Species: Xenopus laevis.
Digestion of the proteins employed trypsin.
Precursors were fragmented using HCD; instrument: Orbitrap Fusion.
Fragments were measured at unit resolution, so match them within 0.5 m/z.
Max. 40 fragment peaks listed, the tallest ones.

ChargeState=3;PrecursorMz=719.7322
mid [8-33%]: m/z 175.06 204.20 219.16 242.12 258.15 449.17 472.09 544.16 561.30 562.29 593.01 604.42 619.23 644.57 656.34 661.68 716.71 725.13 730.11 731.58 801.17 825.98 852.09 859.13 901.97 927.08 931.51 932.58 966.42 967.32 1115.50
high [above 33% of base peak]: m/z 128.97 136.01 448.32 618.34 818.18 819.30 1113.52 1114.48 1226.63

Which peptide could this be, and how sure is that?
KIPNDVTESEIISLGLPFGK
Confidence: secure, 99%

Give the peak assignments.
[(204.20, "y2"), (448.32, "y4"), (561.30, "y5"), (618.34, "y6"), (731.58, "y7"), (818.18, "y8"), (931.51, "y9"), (242.12, "b2"), (1113.52, "b10"), (1226.63, "b11"), (128.97, "y1-H2O"), (966.42, "b9-H2O"), (967.32, "b9-NH3"), (449.17, "y4 13C"), (619.23, "y6 13C"), (1114.48, "b10 13C")]